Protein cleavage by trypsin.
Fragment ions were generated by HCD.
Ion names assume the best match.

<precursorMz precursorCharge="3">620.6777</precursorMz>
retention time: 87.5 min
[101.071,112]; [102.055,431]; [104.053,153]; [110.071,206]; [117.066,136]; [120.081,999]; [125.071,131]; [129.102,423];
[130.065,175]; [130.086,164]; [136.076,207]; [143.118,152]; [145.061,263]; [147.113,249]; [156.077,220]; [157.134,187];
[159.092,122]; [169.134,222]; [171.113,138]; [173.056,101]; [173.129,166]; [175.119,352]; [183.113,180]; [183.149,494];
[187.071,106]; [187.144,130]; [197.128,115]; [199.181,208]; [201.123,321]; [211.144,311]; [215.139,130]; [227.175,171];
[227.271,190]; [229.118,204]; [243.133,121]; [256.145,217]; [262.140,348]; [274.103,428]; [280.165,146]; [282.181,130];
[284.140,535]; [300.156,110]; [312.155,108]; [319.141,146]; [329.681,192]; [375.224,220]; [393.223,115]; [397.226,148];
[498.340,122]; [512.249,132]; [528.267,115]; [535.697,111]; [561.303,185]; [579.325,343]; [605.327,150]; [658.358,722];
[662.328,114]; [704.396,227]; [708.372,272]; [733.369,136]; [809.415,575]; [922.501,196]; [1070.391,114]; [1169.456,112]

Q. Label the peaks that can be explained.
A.
175.119 y1+ +R
393.223 y3+ +FA
579.325 y5+ +SV
708.372 y6+ +E
809.415 y7+ +T
922.501 y8+ +I
229.118 b2+ +LD
528.267 b5+ +LGE
201.123 a2+
300.156 LGE internal
102.055 immonium E
120.081 immonium F

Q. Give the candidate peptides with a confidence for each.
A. LDLGEPLSLITESVFAR - 99%

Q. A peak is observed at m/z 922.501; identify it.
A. The peak at m/z 922.501 belongs to y8+, i.e. the last 8 residues (ITESVFAR), charge 1+.

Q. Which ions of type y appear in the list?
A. y1, y3, y5, y6, y7 and y8.

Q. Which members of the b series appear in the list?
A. b2 and b5.

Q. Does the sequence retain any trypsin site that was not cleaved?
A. The peptide contains none.